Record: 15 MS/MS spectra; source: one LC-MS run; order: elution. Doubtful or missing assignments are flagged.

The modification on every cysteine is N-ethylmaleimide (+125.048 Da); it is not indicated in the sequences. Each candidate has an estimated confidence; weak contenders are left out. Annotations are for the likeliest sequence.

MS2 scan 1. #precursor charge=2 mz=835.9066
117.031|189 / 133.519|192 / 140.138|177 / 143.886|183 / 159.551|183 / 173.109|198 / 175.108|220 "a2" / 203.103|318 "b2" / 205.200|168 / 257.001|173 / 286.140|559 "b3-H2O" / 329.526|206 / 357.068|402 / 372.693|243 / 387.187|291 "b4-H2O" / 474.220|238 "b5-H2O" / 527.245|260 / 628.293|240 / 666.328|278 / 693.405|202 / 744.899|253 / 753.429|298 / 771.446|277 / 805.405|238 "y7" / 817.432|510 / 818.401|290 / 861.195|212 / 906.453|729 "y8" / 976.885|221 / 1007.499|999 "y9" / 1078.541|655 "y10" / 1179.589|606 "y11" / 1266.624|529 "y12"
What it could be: {"TTTTSTATTTTNN[Deamidated]NIK": "35%", "TTTTSTATTTTN[Deamidated]NNIK": "35%", "TTTTSTATTTTNNN[Deamidated]IK": "15%"}

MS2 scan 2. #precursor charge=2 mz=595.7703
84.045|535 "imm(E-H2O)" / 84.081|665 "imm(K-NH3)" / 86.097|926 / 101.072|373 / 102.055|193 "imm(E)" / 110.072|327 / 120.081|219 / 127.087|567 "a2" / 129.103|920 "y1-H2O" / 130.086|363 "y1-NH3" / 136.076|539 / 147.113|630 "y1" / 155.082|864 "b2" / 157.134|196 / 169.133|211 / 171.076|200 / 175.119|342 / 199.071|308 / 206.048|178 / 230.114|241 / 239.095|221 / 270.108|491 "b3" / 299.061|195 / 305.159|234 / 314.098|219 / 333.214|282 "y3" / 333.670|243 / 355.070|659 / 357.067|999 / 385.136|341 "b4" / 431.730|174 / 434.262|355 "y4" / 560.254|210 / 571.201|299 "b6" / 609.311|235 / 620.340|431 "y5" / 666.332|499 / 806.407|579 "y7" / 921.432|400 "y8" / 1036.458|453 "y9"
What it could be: {"[Delta:H(2)C(2)]-AGDDGEWTSVK": "85%"}
Theoretical neutral mass: 1189.5251 Da; Backbone bonds with an ion: 7 of 10; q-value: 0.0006

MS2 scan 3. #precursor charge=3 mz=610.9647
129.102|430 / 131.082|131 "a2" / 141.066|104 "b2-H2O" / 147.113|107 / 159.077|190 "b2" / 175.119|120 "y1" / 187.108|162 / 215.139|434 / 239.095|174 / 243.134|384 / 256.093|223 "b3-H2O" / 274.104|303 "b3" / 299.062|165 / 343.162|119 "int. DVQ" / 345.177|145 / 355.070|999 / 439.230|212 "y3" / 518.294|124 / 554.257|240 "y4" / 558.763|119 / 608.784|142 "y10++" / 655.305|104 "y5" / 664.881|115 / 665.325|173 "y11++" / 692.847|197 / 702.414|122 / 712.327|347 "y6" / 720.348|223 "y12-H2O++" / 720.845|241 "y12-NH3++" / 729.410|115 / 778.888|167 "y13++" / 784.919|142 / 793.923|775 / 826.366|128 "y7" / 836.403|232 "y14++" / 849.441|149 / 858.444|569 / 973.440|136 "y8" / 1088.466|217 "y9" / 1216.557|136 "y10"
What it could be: {"ASDVQIKDFNGTDYTR with an M+1 precursor": "90%"}
Theoretical neutral mass: 1828.8592 Da; Backbone bonds with an ion: 12 of 15; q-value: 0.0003

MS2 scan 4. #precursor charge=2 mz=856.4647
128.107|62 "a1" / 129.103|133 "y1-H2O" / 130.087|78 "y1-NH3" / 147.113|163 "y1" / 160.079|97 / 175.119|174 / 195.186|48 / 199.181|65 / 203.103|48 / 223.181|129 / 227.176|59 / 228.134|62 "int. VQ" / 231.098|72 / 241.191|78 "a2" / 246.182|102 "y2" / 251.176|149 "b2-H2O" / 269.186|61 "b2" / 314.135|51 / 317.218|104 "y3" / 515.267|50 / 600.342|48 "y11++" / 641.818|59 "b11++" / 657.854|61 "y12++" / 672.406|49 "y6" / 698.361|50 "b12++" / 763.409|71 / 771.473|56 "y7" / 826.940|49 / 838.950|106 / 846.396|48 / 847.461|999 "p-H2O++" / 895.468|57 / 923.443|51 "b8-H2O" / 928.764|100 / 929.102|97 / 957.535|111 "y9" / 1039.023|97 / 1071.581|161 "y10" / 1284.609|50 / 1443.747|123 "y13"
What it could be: {"[Acetyl]-LLEDKNGEVQNLAVK": "80%"}

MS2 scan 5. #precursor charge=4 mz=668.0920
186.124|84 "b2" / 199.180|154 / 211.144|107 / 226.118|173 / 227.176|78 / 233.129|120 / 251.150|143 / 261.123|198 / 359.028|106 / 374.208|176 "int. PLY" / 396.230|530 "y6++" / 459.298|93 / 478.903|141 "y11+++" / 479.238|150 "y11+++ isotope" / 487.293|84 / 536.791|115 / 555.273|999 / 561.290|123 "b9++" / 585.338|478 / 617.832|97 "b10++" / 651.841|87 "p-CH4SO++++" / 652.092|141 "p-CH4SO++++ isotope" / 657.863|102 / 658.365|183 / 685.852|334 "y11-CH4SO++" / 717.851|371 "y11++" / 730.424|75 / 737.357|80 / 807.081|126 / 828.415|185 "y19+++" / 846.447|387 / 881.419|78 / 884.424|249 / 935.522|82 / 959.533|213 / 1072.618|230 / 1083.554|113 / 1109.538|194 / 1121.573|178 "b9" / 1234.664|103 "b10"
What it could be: {"GKNYRPLYEIPHM[Oxidation]FDAREFLR with an M+1 precursor": "60%"}

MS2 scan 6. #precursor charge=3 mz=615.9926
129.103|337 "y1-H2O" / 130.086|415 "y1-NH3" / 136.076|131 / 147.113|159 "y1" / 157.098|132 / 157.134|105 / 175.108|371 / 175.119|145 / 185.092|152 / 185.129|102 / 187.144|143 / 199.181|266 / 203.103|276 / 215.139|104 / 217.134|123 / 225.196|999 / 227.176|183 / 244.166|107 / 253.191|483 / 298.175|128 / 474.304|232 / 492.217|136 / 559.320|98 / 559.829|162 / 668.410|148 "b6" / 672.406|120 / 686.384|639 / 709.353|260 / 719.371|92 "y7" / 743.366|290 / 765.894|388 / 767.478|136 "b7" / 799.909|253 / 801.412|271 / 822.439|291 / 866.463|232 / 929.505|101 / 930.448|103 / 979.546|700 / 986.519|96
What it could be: {"GLREVLVCEGPEAFAK with an M+3 precursor": "75%"}

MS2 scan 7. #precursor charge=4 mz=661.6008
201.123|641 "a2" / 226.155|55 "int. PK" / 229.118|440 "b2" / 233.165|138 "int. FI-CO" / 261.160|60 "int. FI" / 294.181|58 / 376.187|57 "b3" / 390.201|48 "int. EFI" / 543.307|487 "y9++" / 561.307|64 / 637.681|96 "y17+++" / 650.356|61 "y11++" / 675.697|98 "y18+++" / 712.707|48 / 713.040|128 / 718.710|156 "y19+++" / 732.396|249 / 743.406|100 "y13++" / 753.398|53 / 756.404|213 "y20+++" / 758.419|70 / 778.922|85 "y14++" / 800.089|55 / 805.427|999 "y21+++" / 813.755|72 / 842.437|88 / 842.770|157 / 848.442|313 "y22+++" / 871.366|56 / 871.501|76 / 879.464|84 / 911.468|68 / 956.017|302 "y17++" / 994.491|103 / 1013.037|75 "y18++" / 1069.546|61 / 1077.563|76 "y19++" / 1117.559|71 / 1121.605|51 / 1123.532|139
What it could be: {"VEFIENPKEASVVDERLEGIVNR with an M+1 precursor": "90%"}
Theoretical neutral mass: 2641.3711 Da; Backbone bonds with an ion: 10 of 22; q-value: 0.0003

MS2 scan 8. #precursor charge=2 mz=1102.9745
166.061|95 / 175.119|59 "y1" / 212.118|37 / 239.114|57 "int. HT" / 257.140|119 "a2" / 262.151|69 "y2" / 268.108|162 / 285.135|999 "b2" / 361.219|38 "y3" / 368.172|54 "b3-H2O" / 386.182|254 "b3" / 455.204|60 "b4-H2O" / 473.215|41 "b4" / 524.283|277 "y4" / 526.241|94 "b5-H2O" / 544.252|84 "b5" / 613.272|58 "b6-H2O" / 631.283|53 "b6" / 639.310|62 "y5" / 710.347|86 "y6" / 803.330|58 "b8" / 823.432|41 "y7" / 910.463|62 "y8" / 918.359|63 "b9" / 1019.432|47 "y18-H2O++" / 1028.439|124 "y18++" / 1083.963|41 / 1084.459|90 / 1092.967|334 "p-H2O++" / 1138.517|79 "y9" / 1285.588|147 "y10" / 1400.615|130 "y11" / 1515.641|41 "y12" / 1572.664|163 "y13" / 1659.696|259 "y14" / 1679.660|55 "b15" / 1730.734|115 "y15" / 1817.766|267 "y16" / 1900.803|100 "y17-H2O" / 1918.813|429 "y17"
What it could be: {"FHTSASGDDFCSLADYVSR with an M+2 precursor": "99%"}
Theoretical neutral mass: 2201.9324 Da; Backbone bonds with an ion: 18 of 18; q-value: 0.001

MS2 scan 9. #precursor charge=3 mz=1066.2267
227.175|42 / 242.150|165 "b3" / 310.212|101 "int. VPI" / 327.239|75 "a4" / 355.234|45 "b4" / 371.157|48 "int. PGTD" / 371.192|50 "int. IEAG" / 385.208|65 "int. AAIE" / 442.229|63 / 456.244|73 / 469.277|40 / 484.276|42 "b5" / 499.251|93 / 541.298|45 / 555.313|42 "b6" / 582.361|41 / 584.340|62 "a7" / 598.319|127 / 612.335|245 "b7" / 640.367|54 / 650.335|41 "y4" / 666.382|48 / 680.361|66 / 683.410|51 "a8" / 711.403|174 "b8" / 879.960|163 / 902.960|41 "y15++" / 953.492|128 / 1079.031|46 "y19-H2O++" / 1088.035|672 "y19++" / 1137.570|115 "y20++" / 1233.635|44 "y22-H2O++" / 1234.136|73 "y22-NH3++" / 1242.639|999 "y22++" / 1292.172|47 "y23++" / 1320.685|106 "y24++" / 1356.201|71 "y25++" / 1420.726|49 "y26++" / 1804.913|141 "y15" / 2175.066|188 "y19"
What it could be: {"VAAIEAGVPIVPGTDGPVTTKEEALEFCKK with an M+2 precursor": "90%"}
Theoretical neutral mass: 3193.6581 Da; Backbone bonds with an ion: 10 of 29; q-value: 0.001

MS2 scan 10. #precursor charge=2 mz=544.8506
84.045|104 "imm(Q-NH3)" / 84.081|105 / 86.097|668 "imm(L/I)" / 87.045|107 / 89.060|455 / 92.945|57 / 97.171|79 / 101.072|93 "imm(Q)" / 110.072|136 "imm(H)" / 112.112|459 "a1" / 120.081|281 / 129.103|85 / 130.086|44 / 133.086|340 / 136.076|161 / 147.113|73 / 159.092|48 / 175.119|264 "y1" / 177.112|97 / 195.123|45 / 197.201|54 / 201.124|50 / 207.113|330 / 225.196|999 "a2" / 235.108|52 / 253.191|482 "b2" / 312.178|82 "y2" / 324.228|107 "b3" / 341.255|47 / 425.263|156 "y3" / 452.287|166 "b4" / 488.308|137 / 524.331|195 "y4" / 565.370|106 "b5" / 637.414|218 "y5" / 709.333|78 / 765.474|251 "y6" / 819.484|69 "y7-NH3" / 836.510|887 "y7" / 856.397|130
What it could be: {"[Delta:H(2)C(2)]-LLAQLVLHR": "45%"}

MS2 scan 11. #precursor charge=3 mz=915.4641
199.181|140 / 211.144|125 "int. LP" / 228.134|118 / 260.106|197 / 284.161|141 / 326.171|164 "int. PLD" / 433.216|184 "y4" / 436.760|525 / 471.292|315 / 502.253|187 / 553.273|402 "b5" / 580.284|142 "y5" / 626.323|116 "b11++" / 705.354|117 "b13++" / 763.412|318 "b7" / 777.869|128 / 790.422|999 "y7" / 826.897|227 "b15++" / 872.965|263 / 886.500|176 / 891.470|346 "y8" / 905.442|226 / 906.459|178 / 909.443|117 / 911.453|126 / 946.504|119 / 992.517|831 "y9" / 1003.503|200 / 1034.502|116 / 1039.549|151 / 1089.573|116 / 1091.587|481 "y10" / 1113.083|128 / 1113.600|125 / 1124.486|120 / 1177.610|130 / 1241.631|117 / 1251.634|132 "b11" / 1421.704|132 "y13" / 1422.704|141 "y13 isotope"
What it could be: {"STNHLPLPLDYASNEVTTPLFGNSR with an M+1 precursor": "99%"}
Theoretical neutral mass: 2742.3613 Da; Backbone bonds with an ion: 11 of 24; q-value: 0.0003

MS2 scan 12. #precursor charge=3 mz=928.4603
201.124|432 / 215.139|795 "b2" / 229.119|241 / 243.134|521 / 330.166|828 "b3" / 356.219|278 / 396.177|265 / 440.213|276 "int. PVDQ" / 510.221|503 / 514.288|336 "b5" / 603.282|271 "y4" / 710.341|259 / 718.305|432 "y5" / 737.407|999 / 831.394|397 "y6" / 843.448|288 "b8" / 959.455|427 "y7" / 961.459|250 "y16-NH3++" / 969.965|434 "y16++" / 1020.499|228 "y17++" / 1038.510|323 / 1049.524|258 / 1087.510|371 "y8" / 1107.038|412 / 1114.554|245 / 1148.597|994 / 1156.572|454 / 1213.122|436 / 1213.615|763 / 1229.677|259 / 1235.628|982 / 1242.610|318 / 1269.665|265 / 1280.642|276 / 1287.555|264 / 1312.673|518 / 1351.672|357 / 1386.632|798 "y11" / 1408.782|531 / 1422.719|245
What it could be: {"TLDIALDTPVDQLGNQQQLDECVK with an M+2 precursor": "90%"}
Theoretical neutral mass: 2780.3538 Da; Backbone bonds with an ion: 11 of 23; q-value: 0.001

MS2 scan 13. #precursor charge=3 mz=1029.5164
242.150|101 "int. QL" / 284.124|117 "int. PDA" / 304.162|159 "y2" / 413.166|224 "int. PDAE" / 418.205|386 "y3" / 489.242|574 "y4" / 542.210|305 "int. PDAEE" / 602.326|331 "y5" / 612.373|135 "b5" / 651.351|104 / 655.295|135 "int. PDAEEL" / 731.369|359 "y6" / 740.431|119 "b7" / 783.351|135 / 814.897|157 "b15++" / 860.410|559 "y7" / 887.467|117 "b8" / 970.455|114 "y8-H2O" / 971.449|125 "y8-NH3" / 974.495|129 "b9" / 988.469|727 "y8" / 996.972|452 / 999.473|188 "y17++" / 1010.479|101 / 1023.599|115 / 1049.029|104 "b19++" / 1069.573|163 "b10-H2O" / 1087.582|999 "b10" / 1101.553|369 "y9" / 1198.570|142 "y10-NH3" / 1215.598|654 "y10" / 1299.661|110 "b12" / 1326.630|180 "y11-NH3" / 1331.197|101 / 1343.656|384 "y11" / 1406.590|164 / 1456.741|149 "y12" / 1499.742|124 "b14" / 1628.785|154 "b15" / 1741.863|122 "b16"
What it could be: {"KLEQLGAM[Oxidation]SLPDAEELQNLQEELANER with an M+2 precursor": "99%"}
Theoretical neutral mass: 3083.5081 Da; Backbone bonds with an ion: 18 of 26; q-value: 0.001

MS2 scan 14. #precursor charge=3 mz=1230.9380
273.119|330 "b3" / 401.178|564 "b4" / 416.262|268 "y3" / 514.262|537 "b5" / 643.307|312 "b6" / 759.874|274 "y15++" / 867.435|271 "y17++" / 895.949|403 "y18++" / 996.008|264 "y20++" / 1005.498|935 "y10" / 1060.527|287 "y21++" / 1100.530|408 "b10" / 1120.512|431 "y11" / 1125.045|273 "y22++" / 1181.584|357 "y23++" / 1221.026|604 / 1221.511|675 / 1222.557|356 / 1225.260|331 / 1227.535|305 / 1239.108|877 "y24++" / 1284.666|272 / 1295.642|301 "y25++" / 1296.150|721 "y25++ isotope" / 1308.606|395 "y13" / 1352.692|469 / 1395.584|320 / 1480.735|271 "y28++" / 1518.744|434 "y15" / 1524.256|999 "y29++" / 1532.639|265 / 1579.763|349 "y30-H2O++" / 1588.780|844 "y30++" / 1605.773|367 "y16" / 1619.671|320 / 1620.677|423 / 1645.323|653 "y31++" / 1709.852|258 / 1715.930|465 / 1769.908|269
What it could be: {"SGQQLESEQLIDLEESIGKSPLSTN[Deamidated]GSSGVSDLQR with an M+1 precursor": "90%"}
Theoretical neutral mass: 3688.7915 Da; Backbone bonds with an ion: 19 of 34

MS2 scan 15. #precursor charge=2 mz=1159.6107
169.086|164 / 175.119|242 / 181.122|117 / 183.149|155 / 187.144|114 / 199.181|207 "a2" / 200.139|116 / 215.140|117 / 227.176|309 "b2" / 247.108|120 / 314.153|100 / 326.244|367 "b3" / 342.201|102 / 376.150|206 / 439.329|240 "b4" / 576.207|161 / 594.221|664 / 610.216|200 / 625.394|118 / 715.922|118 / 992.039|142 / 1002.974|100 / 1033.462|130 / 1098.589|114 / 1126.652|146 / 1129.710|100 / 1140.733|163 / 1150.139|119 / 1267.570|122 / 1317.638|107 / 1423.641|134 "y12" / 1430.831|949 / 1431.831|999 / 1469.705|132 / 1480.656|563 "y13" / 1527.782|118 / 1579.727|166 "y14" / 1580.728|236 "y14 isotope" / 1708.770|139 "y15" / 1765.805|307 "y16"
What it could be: {"LIVLLGEVGGTEEYDVCAALK with an M+1 precursor": "90%"}
Theoretical neutral mass: 2316.1923 Da; Backbone bonds with an ion: 8 of 20; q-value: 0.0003

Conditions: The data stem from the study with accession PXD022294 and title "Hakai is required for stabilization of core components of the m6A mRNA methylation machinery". The sample was obtained from Drosophila melanogaster. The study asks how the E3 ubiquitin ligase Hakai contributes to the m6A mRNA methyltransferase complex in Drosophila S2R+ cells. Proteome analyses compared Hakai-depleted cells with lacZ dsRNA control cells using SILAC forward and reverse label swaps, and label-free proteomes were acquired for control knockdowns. The sample: strain: S2R+; material: cells; genotype: control knockdown (lacZ dsRNA). The digesting enzyme was trypsin. Spectra from Q Exactive Plus, fragmentation method HCD.